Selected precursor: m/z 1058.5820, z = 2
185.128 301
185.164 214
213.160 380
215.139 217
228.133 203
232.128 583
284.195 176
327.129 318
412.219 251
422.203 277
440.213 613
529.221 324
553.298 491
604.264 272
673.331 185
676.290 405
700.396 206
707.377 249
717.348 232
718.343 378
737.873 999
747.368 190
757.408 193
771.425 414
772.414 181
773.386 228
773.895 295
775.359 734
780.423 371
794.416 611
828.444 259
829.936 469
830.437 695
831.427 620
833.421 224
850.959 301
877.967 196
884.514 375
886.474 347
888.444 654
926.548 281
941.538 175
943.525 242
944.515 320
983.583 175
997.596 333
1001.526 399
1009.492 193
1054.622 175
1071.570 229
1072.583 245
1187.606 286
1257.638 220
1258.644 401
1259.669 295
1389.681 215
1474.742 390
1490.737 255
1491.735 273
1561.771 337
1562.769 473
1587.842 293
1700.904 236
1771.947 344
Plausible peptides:
1) [Carbamidomethyl]-LGGDEFVLLTEKDILAIVN (30%)
2) LGGD[Carbamidomethyl]EFVLLTEKDILAIVN (15%)
3) LGGDE[Carbamidomethyl]FVLLTEKDILAIVN (15%)
4) other (40%)
The site of the modification is ambiguous.
Precursor neutral mass: 2115.149 Da
Fragment annotation (best match):
ion	m/z
b2	228.133
y2	232.128
AIV internal	284.195
b5	529.221
b6	676.290
b13^2	737.873
a7	747.368
b7	775.359
b14^2	794.416
b15^2	850.959
b16-NH3^2	877.967
b16^2	886.474
b8	888.444
b9	1001.526
b13	1474.742
b15	1700.904
b16	1771.947

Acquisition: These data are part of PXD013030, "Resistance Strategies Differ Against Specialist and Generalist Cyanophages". Experimental condition: organism: Synechococcus; treatment: uninfected. Enzyme used for proteolysis: trypsin. Spectra were recorded on Q Exactive using HCD fragmentation.